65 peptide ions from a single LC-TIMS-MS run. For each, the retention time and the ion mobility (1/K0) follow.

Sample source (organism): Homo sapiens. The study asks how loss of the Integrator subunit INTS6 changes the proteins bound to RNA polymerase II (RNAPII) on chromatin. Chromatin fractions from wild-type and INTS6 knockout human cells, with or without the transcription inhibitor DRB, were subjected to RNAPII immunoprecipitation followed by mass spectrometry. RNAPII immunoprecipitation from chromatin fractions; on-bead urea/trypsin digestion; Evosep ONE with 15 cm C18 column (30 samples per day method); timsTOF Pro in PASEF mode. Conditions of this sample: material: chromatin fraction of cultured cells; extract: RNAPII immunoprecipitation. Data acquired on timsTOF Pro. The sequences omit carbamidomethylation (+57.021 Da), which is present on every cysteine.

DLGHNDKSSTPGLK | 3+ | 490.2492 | 8.7 min | 0.763
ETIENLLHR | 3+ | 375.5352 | 23.3 min | 0.672
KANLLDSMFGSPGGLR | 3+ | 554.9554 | 32.2 min | 0.800
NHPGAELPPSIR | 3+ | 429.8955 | 15.4 min | 0.721
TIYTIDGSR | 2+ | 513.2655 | 15.7 min | 0.841
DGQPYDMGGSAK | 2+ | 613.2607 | 12.6 min | 0.856
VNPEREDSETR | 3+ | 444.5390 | 5.4 min | 0.720
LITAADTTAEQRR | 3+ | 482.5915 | 11.2 min | 0.761
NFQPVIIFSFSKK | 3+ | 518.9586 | 34.8 min | 0.803
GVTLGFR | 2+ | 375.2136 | 21.2 min | 0.721
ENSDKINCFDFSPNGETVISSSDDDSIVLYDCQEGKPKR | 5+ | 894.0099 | 29.6 min | 0.989
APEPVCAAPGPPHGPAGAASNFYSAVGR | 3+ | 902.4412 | 25.4 min | 1.008
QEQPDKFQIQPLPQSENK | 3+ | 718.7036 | 20.9 min | 0.848
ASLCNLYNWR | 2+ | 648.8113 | 28.8 min | 0.921
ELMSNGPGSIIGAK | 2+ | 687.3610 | 24.7 min | 0.930
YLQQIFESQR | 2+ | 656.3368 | 25.5 min | 0.924
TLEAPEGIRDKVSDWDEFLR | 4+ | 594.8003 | 33.6 min | 0.862
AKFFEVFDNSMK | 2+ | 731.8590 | 29.1 min | 0.992
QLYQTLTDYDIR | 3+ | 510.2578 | 28.6 min | 0.779
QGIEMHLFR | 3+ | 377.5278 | 24.6 min | 0.723
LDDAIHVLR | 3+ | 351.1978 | 19.2 min | 0.735
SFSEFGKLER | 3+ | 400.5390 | 19.5 min | 0.782
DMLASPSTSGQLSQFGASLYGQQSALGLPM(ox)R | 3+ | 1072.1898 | 39.7 min | 1.179
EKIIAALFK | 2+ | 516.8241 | 26.2 min | 0.837
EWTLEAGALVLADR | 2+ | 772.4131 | 39.2 min | 1.101
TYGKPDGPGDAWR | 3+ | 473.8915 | 14.3 min | 0.791
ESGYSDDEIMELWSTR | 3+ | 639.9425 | 37.7 min | 0.860
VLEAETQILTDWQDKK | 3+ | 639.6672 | 30.4 min | 0.882
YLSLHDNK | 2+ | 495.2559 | 10.9 min | 0.820
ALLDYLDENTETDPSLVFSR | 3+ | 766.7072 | 41.2 min | 0.987
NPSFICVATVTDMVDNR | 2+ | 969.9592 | 37.0 min | 1.136
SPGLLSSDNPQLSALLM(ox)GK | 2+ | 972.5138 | 37.5 min | 1.126
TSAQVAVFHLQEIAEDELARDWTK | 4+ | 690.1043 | 41.6 min | 0.932
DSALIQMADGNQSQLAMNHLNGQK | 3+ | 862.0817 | 28.0 min | 0.958
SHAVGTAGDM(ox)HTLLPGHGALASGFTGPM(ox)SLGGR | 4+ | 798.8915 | 24.0 min | 1.012
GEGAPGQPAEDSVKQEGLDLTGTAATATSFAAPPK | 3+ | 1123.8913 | 29.9 min | 1.149
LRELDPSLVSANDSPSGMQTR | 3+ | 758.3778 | 22.9 min | 0.907
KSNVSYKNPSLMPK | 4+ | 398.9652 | 12.5 min | 0.751
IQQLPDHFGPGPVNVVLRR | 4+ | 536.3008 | 27.5 min | 0.818
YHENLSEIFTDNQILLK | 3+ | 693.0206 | 35.2 min | 0.847
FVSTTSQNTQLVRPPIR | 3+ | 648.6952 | 20.5 min | 0.888
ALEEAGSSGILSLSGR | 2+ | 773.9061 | 27.5 min | 1.015
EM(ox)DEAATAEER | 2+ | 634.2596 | 7.3 min | 0.851
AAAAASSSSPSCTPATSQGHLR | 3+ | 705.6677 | 10.0 min | 0.941
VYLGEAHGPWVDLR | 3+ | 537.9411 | 28.6 min | 0.823
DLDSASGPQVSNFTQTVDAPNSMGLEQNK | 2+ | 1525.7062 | 30.9 min | 1.393
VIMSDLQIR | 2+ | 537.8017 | 25.3 min | 0.860
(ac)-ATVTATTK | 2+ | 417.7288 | 11.3 min | 0.745
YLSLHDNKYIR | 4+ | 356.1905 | 16.4 min | 0.721
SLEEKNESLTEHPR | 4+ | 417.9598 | 9.4 min | 0.736
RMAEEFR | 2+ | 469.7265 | 9.7 min | 0.794
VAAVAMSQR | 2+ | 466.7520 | 11.9 min | 0.774
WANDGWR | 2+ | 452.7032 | 17.6 min | 0.741
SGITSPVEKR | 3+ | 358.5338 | 9.4 min | 0.693
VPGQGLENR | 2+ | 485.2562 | 10.3 min | 0.797
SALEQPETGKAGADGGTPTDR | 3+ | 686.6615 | 10.9 min | 0.851
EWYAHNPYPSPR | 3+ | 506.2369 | 17.8 min | 0.821
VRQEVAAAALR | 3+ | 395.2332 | 12.1 min | 0.719
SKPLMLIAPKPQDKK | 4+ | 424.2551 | 14.3 min | 0.722
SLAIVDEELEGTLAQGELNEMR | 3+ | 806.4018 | 41.3 min | 1.047
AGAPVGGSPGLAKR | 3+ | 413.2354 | 10.2 min | 0.777
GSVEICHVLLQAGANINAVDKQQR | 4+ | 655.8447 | 30.7 min | 0.877
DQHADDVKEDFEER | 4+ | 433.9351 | 13.4 min | 0.754
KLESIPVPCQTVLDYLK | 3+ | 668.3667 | 36.0 min | 0.839
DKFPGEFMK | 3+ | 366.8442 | 20.9 min | 0.717